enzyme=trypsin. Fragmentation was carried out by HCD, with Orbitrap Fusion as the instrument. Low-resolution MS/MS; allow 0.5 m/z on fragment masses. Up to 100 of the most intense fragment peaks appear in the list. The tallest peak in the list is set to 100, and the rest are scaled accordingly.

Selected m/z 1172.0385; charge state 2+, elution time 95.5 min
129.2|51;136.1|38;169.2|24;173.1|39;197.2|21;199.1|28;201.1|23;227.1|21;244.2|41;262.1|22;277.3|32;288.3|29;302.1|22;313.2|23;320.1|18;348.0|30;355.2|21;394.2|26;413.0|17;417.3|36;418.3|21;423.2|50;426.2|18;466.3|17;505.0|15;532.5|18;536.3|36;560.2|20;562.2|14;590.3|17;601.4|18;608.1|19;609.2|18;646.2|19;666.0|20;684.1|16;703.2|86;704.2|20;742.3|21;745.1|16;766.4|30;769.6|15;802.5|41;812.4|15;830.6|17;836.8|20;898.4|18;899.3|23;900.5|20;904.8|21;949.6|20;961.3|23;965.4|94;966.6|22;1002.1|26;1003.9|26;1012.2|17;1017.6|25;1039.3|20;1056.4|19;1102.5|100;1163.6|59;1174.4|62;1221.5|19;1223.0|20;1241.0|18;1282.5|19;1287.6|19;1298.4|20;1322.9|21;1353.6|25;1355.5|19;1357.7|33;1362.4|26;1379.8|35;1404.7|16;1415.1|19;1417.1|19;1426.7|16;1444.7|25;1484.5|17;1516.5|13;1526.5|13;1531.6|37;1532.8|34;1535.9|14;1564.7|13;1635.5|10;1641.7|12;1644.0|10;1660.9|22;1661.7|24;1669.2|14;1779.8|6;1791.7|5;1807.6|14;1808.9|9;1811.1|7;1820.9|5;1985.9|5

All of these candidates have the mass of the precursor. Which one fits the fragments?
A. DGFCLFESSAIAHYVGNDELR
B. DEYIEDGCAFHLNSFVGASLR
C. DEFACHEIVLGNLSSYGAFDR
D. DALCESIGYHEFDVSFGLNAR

Pick A, DGFCLFESSAIAHYVGNDELR. Count the b and y ions that match: 24 for A, 4 for B, 2 for C and 1 for D.

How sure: very high
Fragment annotation:
* 288.3 = y2 +LR
* 417.3 = y3 +E
* 646.2 = y5 +ND
* 802.5 = y7 +VG
* 965.4 = y8 +Y
* 1102.5 = y9 +H
* 1357.7 = y12 +AIA
* 1444.7 = y13 +S
* 1531.6 = y14 +S
* 766.4 = y14^2+
* 1660.9 = y15 +E
* 961.3 = y17^2+ +LF
* 173.1 = b2 +DG
* 320.1 = b3 +F
* 423.2 = b4 +C
* 536.3 = b5 +L
* 812.4 = b7 +FE
* 899.3 = b8 +S
* 1426.7 = y13-18
* 302.1 = b3-18
* 136.1 = Y immonium
* 1661.7 = y15 13C